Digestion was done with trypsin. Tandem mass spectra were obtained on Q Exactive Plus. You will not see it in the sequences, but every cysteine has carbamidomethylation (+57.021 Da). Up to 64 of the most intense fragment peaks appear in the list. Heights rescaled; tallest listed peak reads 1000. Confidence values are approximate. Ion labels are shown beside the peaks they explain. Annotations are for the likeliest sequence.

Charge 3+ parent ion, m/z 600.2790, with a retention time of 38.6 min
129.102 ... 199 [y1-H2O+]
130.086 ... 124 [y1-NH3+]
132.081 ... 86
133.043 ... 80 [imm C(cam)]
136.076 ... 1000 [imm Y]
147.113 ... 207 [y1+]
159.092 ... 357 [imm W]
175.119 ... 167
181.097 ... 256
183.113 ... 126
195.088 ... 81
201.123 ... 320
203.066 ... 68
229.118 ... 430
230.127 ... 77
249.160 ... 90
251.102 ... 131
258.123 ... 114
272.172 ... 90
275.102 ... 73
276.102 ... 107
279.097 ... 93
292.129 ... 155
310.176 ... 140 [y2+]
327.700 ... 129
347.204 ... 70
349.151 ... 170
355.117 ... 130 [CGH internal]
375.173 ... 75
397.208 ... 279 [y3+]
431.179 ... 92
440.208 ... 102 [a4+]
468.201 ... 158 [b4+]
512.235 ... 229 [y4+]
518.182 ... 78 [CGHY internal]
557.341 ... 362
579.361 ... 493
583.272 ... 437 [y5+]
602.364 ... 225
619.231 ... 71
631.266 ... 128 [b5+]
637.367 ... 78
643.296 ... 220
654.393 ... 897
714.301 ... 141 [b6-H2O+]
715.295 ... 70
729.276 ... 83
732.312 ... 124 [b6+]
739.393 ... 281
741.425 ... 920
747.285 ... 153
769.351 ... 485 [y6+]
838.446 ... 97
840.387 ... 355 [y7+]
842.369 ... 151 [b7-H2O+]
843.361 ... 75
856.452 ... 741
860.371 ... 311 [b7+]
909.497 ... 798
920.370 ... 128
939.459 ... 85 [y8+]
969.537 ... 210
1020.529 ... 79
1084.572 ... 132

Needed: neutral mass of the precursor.
1797.815 Da = 3 × (m/z − 1.00728).

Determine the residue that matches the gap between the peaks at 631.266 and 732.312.
For a gap of 101.046, the match is threonine (T), with residue mass 101.048.

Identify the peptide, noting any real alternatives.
{"ICGHYTQVAWADSYK": "confident"}
Likely co-fragmented peptide: YQGLCPPIPR/2 at m/z 600.81, with 175.12 is y1+, 272.17 is y2+, 292.13 is b2+, 349.15 is b3+, 579.36 is y5+, 739.39 is y6+, 909.50 is y8+